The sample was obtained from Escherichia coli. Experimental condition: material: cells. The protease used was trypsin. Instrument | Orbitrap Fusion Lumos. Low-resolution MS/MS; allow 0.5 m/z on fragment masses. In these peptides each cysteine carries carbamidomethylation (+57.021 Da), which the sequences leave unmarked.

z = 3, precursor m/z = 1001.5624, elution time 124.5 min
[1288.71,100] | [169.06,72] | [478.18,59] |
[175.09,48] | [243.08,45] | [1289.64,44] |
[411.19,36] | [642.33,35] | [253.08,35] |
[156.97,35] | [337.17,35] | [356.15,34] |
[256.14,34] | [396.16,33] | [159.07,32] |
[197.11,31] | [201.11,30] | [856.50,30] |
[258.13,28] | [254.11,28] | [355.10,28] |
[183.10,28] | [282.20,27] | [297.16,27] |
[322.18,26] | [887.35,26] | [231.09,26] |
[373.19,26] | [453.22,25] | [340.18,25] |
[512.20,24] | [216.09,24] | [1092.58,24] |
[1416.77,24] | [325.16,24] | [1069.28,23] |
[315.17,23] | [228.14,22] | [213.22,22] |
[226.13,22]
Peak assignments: 175.09 -> y1 +R | 642.33 -> y6 | 322.18 -> y6++ | 856.50 -> y8 +LT | 478.18 -> y9++ +V | 1092.58 -> y10 +H | 1288.71 -> y12 +PV | 156.97 -> y1-H2O | 169.06 -> b2-H2O | 159.07 -> a2 | 256.14 -> y2-H2O or b3-H2O | 887.35 -> y17-H2O++ or y17-NH3++ | 1416.77 -> y13 or b15 | 1289.64 -> y12 isotope
Candidate sequences: {"VSSSEGVTVGPVLM[+15.9949]GVAKPVHVLTPIASVR": "60%"}
Measured neutral mass: 3001.665 Da